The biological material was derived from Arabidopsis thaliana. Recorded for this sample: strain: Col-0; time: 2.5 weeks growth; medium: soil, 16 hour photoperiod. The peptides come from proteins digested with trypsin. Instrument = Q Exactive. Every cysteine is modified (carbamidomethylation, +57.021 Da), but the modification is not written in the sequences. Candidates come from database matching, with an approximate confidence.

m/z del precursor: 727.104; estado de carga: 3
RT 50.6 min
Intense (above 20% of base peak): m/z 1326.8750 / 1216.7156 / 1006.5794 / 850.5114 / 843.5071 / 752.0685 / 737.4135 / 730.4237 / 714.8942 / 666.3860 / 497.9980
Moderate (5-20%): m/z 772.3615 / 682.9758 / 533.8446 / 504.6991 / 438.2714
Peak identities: 730.4237 is y6, 843.5071 is y7 +L, 1006.5794 is y8 +Y, 1216.7156 is y10 +PL, 438.2714 is b4, 666.3860 is b6 +LD, 737.4135 is b7 +A, 850.5114 is b8 +L
Assignment: PVQILDALLPLYLNSQILR (highly likely, 90%)
Calculated mass: 2178.2776 Da; Order not fixed by the main ion series: P1-I4, L5-D6, P10-L11, N14-R19